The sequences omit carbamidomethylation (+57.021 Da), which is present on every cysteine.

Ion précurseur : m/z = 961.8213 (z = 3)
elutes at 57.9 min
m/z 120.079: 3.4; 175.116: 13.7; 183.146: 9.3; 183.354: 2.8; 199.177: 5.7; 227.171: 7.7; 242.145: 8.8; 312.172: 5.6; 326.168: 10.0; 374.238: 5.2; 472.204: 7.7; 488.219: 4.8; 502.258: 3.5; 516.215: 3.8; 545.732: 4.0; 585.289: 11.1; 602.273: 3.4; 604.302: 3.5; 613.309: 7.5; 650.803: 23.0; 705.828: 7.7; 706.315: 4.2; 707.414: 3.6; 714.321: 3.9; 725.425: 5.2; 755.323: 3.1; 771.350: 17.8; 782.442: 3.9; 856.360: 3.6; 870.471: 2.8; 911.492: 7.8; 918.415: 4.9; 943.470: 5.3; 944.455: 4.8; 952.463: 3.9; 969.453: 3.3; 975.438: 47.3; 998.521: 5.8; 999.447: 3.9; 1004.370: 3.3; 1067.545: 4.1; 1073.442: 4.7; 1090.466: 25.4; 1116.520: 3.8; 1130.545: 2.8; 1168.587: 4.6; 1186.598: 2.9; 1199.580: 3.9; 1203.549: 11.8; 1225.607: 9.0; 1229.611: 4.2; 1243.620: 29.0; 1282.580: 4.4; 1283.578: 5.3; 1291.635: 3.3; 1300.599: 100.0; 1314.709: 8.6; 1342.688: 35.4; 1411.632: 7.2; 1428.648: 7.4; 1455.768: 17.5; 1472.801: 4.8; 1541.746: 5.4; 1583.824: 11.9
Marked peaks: 175.116 y1 +R, 312.172 y2 +H, 472.204 y3 +C, 585.289 y4 +L, 714.321 y5 +E, 771.350 y6 +G, 918.415 y7 +F, 975.438 y8 +G, 488.219 y8²⁺, 1090.466 y9 +D, 545.732 y9²⁺, 1203.549 y10 +L, 602.273 y10²⁺, 1300.599 y11 +P, 650.803 y11²⁺, 1428.648 y12 +Q, 1541.746 y13 +L, 943.470 y17²⁺, 227.171 b2 +LL, 374.238 b3 +F, 725.425 b6 +LTH, 782.442 b7 +G, 911.492 b8 +E, 998.521 b9 +S, 1186.598 b11 +ST, 1243.620 b12 +G, 1342.688 b13 +V, 1455.768 b14 +L, 1583.824 b15 +Q, 1073.442 y9-NH3, 1282.580 y11-H2O, 1283.578 y11-NH3, 1411.632 y12-NH3, 705.828 y12-H2O²⁺, 706.315 y12-NH3²⁺, 707.414 b6-H2O, 1067.545 b10-H2O, 1168.587 b11-H2O, 1225.607 b12-H2O, 613.309 b12-H2O²⁺, 199.177 a2, 242.145 internal-LQ, 326.168 internal-PLD, 120.079 imm. F
Potential peptides:
1) LLFLTHGESSTGVLQPLDGFGELCHR - secure
PTMs: only the fixed ones | Monoisotopic mass: 2882.4385 Da | Precursor mass error: +1.2 ppm | Protein: Alanine--glyoxylate aminotransferase (AGXT, P21549) | Location: 150-175 | Species: Homo sapiens | Neutral mass: 2882.442 Da | Residues whose order the peaks leave open: L4-H6, S10-T11

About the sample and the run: Sampled organism(s): Homo sapiens. Fragmentation | HCD.